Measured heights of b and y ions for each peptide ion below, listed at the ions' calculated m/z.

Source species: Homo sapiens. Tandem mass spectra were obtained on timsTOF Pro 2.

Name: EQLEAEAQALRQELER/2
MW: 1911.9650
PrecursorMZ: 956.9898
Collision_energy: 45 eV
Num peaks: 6
371.193 20 b(3)
417.246 87 y(3)
546.288 44 y(4)
674.347 100 y(5)
771.352 62 b(7)
1496.734 24 b(13)

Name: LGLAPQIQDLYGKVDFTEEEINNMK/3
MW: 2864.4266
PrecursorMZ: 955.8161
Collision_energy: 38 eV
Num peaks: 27
284.197 76 b(3)
355.234 57 b(4)
392.196 81 y(3)
452.287 69 b(5)
506.239 30 y(4)
580.345 16 b(6)
619.323 56 y(5)
693.429 50 b(7)
748.366 60 y(6)
748.927 89 b(14)++
798.882 81 y(13)++
806.441 100 b(15)++
821.488 14 b(8)
827.393 71 y(14)++
877.408 47 y(7)
1006.451 70 y(8)
1087.010 34 y(18)++
1107.499 14 y(9)
1143.552 31 y(19)++
1207.581 79 y(20)++
1212.662 14 b(11)
1254.567 51 y(10)
1256.107 77 y(21)++
1291.626 36 y(22)++
1369.594 14 y(11)
1376.679 99 y(24)++
1397.779 61 b(13)

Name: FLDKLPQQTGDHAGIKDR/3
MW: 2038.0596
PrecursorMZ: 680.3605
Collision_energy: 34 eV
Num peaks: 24
376.187 15 b(3)
398.725 64 y(7)++
418.241 15 y(3)
504.282 14 b(4)
531.325 16 y(4)
588.346 42 y(5)
599.302 18 y(11)++
617.366 32 b(5)
659.383 16 y(6)
663.331 27 y(12)++
690.849 17 b(12)++
711.858 100 y(13)++
768.400 39 y(14)++
796.442 51 y(7)
811.420 53 b(15)++
832.447 6 y(15)++
889.961 16 y(16)++
911.469 14 y(8)
932.981 42 b(17)++
968.491 56 y(9)
970.536 13 b(8)
1069.538 28 y(10)
1197.597 43 y(11)
1422.708 6 y(13)

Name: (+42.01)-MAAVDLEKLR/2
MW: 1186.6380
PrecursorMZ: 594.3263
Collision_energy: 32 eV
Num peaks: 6
288.203 36 y(2)
416.298 21 y(3)
643.312 72 b(6)
658.425 100 y(5)
1013.534 39 b(9)
1014.594 42 y(9)

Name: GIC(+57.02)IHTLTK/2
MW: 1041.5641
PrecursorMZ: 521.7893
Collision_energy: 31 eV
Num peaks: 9
248.160 42 y(2)
361.245 98 y(3)
462.292 40 y(4)
581.286 63 b(5)
599.351 100 y(5)
682.334 55 b(6)
712.435 42 y(6)
795.418 33 b(7)
872.466 45 y(7)

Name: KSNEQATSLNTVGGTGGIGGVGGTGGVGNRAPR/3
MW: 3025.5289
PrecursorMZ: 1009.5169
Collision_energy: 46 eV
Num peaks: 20
459.220 74 b(4)
521.281 32 y(11)++
587.278 15 b(5)
627.837 64 y(14)++
658.315 66 b(6)
744.868 24 b(15)++
877.456 78 y(21)++
915.453 100 b(20)++
926.990 15 y(22)++
959.479 39 b(9)
977.514 13 y(23)++
993.498 71 b(22)++
1073.522 14 b(10)
1134.594 14 y(26)++
1185.118 48 y(27)++
1284.666 12 y(29)++
1349.187 62 y(30)++
1387.681 12 b(14)
1406.208 51 y(31)++
1449.724 25 y(32)++

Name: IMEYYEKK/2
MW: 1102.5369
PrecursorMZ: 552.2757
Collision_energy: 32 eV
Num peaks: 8
275.208 25 y(2)
374.174 50 b(3)
404.250 100 y(3)
567.314 60 y(4)
700.301 25 b(5)
730.377 20 y(5)
859.420 54 y(6)
990.460 10 y(7)

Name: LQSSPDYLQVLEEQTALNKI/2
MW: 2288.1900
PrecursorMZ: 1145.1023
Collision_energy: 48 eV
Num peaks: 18
242.150 85 b(2)
260.197 45 y(2)
374.240 11 y(3)
416.214 100 b(4)
487.324 71 y(4)
558.361 66 y(5)
628.294 70 b(6)
659.409 23 y(6)
787.467 30 y(7)
791.357 43 b(7)
916.510 60 y(8)
1032.500 31 b(9)
1045.552 14 y(9)
1131.568 32 b(10)
1158.636 95 y(10)
1257.705 13 y(11)
1385.763 13 y(12)
1498.848 38 y(13)

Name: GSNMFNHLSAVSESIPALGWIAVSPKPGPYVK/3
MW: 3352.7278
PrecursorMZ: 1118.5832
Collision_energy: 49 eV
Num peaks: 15
530.237 100 b(10)++
660.372 66 y(6)
721.414 17 y(13)++
749.924 91 y(14)++
890.511 19 y(17)++
947.053 90 y(18)++
972.551 71 y(9)
1059.468 17 b(10)
1071.620 86 y(10)
1142.657 38 y(11)
1158.536 90 b(11)
1227.176 48 y(24)++
1245.568 47 b(12)
1574.727 55 b(15)
1605.344 38 y(30)++

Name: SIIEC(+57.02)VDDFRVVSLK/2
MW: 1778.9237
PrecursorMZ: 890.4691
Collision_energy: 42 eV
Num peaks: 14
201.123 56 b(2)
314.207 51 b(3)
347.229 100 y(3)
443.250 56 b(4)
603.281 52 b(5)
701.467 61 y(6)
848.535 38 y(7)
963.562 73 y(8)
1078.589 17 y(9)
1337.688 69 y(11)
1433.709 41 b(12)
1466.731 14 y(12)
1520.741 15 b(13)
1579.815 45 y(13)

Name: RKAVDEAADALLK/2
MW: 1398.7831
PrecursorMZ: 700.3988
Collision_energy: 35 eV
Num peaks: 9
260.197 76 y(2)
444.318 63 y(4)
570.336 69 b(5)
699.378 90 b(6)
701.419 16 y(7)
956.480 21 b(9)
1027.517 15 b(10)
1140.601 31 b(11)
1253.685 100 b(12)